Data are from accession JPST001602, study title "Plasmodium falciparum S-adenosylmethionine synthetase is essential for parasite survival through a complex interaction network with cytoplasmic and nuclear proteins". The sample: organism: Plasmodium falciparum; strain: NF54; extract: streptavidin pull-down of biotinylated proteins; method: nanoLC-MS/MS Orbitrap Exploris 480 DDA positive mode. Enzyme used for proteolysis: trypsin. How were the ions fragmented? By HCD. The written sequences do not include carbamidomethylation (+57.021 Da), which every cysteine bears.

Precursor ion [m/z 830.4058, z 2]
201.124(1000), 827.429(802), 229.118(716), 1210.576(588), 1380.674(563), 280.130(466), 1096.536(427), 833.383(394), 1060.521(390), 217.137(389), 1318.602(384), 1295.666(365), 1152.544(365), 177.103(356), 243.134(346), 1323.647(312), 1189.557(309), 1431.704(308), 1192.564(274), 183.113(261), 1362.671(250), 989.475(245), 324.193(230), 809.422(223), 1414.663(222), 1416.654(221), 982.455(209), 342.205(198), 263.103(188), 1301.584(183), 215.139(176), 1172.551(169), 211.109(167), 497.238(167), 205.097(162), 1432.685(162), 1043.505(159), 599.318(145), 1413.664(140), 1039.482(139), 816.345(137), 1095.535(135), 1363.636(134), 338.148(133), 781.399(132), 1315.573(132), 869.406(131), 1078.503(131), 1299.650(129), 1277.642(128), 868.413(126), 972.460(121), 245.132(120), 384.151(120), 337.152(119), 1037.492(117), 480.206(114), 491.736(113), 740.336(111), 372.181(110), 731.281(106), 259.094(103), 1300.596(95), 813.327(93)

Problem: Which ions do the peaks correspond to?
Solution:
m/z 280.130: y2
m/z 337.152: y3
m/z 833.383: y8
m/z 989.475: y9
m/z 1060.521: y10
m/z 1189.557: y11
m/z 1318.602: y12
m/z 1431.704: y13
m/z 229.118: b2
m/z 342.205: b3
m/z 827.429: b7
m/z 1096.536: b10
m/z 1210.576: b11
m/z 1323.647: b12
m/z 1380.674: b13
m/z 263.103: y2-17
m/z 816.345: y8-17
m/z 972.460: y9-17
m/z 1043.505: y10-17
m/z 1172.551: y11-17
m/z 1300.596: y12-18
m/z 1301.584: y12-17
m/z 1413.664: y13-18
m/z 1414.663: y13-17
m/z 211.109: b2-18
m/z 324.193: b3-18
m/z 809.422: b7-18
m/z 1078.503: b10-18
m/z 1192.564: b11-18
m/z 1362.671: b13-18
m/z 1363.636: b13-17
m/z 201.124: a2
m/z 1295.666: a12
m/z 177.103: int. GF-28
m/z 205.097: int. GF
m/z 215.139: int. LE-28
m/z 243.134: int. LE
m/z 259.094: int. EE
m/z 384.151: int. PGDN
m/z 497.238: int. PGDNI

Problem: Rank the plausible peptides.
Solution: EVLEEARPGDNIGFN
Reliability: 0.99